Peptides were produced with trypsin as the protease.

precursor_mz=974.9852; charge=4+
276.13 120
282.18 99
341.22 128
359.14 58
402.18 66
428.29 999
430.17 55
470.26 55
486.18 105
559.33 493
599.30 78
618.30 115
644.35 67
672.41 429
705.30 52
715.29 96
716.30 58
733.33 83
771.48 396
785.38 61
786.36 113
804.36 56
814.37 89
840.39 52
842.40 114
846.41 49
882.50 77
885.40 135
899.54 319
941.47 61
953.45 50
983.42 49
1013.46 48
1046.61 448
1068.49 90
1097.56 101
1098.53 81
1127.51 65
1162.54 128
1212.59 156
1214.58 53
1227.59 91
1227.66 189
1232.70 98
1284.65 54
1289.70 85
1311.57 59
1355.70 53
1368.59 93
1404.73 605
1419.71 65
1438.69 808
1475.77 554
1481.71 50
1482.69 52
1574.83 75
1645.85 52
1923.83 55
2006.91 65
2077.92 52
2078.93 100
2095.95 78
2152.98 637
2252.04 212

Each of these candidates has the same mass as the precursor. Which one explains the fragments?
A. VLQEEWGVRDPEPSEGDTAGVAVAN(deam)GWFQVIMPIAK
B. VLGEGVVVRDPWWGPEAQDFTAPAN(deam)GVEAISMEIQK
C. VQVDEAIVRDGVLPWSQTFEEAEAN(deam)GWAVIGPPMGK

Answer: A

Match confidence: 99%
Ions assigned: 428.29 y4; 1438.69 b12; 2152.98 b20; 1404.73 y12; 1475.77 y13; 559.33 y5; 1046.61 y9; 672.41 y6; 771.48 y7; 899.54 y8; 2252.04 b21; 1212.59 b10; 341.22 b3; 276.13 internal FQ; 842.40 b7; 486.18 internal PSEGD; 1097.56 b9; 2078.93 b19-NH3; 282.18 internal PIA; 1232.70 y10; 1068.49 b20-NH3++; 1289.70 y11; 599.30 b5; 2095.95 b19; 882.50 y8-NH3; 1574.83 y14; 2006.91 b18-H2O; 941.47 b8; 785.38 b6; 359.14 internal N(deam)GW; 470.26 b4; 430.17 internal AN(deam)GW; 1645.85 y15; 2077.92 b19-H2O; 953.45 b17-H2O++